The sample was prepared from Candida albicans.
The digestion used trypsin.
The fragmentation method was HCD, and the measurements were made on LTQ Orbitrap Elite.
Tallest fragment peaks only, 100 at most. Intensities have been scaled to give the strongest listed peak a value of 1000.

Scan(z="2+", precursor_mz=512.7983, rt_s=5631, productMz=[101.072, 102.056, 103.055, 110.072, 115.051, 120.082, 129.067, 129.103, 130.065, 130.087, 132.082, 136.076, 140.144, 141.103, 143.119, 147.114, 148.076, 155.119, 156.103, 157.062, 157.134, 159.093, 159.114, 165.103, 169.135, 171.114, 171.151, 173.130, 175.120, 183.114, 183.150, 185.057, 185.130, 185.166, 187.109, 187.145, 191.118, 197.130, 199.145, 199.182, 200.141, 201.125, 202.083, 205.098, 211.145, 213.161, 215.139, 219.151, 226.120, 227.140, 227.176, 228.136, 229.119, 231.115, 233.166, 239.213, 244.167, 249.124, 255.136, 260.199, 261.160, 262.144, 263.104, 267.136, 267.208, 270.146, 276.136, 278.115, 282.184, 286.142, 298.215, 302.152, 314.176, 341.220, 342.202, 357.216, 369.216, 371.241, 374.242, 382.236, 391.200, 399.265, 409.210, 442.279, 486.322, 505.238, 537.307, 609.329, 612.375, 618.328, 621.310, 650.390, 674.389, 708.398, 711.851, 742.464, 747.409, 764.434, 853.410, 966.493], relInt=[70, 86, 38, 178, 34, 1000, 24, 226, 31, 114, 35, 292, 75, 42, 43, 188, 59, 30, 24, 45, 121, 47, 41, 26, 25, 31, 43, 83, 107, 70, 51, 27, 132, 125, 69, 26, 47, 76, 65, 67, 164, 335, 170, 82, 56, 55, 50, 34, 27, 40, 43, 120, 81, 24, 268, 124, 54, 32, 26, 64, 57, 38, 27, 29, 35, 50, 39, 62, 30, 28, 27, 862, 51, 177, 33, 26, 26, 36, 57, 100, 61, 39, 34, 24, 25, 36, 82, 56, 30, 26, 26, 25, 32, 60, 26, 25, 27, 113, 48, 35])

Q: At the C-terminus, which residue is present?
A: Lysine, symbol K.

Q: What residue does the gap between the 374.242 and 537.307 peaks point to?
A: A difference of 163.065 is observed; it matches tyrosine (Y), residue mass 163.063.

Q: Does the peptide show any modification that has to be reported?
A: No modifications to list.

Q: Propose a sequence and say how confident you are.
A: FINIYNLK
Conf.: confident, 99%

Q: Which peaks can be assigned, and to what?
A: 120.082 (immonium F), 129.103 (y1-18), 130.087 (y1-17), 136.076 (immonium Y), 147.114 (y1), 233.166 (a2), 260.199 (y2), 261.160 (b2), 341.220 (internal INI), 357.216 (y3-17), 374.242 (y3), 391.200 (internal NIY), 537.307 (y4), 650.390 (y5), 747.409 (y6-17), 764.434 (y6)

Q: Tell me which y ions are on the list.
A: y1, y2, y3, y4, y5 and y6.